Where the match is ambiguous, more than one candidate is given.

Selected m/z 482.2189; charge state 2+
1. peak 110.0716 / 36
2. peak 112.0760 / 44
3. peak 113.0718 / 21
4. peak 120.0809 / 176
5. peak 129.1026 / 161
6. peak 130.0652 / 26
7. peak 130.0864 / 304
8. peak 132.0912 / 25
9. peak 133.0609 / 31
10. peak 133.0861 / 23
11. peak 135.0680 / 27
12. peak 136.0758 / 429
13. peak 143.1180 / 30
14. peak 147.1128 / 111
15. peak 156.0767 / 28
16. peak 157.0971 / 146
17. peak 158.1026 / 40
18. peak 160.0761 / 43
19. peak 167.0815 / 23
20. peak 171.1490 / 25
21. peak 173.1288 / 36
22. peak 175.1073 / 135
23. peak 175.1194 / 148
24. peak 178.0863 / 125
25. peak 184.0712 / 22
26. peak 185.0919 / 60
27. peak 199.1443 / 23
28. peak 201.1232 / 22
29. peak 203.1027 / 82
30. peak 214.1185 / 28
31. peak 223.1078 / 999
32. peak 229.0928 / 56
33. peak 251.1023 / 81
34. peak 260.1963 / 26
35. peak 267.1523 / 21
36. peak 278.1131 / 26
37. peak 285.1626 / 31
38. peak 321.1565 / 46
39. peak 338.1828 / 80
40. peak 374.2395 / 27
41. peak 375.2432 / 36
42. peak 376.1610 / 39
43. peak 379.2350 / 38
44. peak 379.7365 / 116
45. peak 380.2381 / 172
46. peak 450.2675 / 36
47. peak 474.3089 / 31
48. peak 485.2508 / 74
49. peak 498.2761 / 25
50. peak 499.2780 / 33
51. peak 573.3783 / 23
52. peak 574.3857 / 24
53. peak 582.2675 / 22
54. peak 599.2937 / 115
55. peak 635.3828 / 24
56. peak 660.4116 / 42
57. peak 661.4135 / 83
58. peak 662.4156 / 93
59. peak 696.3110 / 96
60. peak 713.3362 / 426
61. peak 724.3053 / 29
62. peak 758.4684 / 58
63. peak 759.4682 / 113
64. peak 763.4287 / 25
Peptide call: SYNNFYR
Certainty: near certain, 99%
Close rivals: none close
PTMs: none
Chemical formula: C44H58N12O13
Theoretical neutral mass: 962.4246 Da
Error: -1.4 ppm
Bond coverage: 5 of 6
Neutral mass: 962.423 Da
Order not fixed by the main ion series: S1-Y2
Peak annotations: 175.12 = y(1), 338.18 = y(2), 485.25 = y(3), 599.29 = y(4), 713.34 = y(5), 251.10 = b(2), 321.16 = y(2)-NH3, 582.27 = y(4)-NH3, 696.31 = y(5)-NH3, 223.11 = a(2), 229.09 = internal-NN, 278.11 = internal-YN, 376.16 = internal-NNF, 120.08 = imm F, 136.08 = imm Y

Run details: The proteins were cleaved with trypsin. Fragmentation by HCD; spectra measured on Q Exactive HF.